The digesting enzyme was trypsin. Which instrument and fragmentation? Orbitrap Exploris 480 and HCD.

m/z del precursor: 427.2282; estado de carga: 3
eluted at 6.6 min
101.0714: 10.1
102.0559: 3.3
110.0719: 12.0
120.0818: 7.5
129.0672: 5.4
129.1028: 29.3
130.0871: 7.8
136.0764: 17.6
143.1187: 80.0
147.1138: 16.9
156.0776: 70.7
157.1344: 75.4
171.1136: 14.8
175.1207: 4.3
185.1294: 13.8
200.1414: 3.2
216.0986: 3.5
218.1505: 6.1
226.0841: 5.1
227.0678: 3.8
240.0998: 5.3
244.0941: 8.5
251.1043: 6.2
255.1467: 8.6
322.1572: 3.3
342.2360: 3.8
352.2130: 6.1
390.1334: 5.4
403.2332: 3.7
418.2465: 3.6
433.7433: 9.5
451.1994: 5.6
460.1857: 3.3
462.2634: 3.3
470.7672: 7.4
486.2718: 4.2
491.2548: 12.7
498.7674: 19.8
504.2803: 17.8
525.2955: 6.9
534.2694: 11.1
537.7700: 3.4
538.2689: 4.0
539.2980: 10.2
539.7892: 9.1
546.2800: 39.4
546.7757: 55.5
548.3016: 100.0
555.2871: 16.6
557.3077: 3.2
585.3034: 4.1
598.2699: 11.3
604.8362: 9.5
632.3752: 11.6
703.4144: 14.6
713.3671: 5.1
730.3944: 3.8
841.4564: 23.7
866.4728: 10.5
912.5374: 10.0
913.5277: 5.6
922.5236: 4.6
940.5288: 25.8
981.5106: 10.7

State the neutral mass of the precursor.
The calculation (m/z − 1.00728) × 3 returns 1278.663 Da.

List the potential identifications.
{"AVQDYAKTNAAK": "very strong"}

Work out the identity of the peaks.
| m/z | ion |
|---|---|
| 143.1187 | a2 |
| 546.7757 | y10-NH3++ |
| 546.2800 | y10-H2O++ |
| 129.1028 | y1-H2O |
| 504.2803 | y5 |
| 136.0764 | Y immonium |
| 147.1138 | y1 |
| 555.2871 | y10++ |
| 171.1136 | b2 |
| 703.4144 | y7 |
| 491.2548 | y9++ |
| 632.3752 | y6 |
| 981.5106 | y9 |
| 866.4728 | y8 |
| 101.0714 | Q immonium |
| 433.7433 | y8++ |
| 130.0871 | y1-NH3 |
| 218.1505 | y2 |
| 352.2130 | y7++ |
| 486.2718 | y5-H2O |
| 403.2332 | y4 |
| 200.1414 | y2-H2O |

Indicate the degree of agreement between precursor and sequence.
We calculate m/z 427.2262, so the error is +4.6 ppm.